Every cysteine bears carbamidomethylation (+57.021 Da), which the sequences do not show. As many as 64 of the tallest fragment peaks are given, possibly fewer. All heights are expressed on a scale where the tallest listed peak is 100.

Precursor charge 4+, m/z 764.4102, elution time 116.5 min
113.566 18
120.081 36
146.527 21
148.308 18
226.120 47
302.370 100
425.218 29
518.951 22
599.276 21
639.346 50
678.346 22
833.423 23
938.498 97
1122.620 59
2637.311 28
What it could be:
  GEFTGVAVASFLQSVTPQLALGLETLYSR | 60%
  another sequence or form | 40%
Precursor neutral mass: 3053.612 Da
Assigned peaks: Imm-F = 120.081 | internal PQ = 226.120 | y3 = 425.218 | y5 = 639.346 | y8 = 938.498 | y10 = 1122.620

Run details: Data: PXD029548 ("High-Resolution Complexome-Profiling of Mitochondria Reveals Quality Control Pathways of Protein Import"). The material is from Saccharomyces cerevisiae. Sample details: material: isolated mitochondria; extract: digitonin-solubilised protein complexes, blue native gel slice; fraction: gel slice 113. The sample was digested using trypsin. Instrument used: Orbitrap Exploris 480.